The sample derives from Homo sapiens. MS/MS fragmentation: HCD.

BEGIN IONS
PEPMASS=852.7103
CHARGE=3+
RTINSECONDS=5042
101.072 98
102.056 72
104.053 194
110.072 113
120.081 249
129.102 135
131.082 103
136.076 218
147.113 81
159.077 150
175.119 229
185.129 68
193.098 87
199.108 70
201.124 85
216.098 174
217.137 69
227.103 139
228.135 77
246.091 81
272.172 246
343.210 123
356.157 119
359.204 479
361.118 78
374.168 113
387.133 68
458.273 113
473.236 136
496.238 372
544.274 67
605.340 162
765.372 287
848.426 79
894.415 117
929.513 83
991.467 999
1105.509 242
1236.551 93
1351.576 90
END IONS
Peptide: SASQVASSLENMDMNPEC[+57.0215]FVSPR (confidence 99%)
Molecular formula: C104H166N30O39S3
Calculated monoisotopic mass: 2555.1091 Da
Matched intensity: 84%
From protein: Fermitin family homolog 1 (FERMT1, Q9BQL6)
Protein positions: 500-522
Organism: Homo sapiens
Observed mass: 2555.109 Da
Peak annotations: 101.072 = imm. Q, 102.056 = imm. E, 104.053 = imm. M, 120.081 = imm. F, 131.082 = a2, 159.077 = b2, 175.119 = y1, 199.108 = int PE-CO, 201.124 = int SL, 216.098 = int SQ, 227.103 = int PE, 228.135 = int QV, 246.091 = int NM, 272.172 = y2, 356.157 = b4-H2O, 359.204 = y3, 361.118 = int NMD, 374.168 = b4, 387.133 = int PEC[+57.0215], 458.273 = y4, 473.236 = b5, 496.238 = y8(2+), 544.274 = b6, 605.340 = y5, 765.372 = y6, 894.415 = y7, 991.467 = y8, 1105.509 = y9, 1236.551 = y10, 1351.576 = y11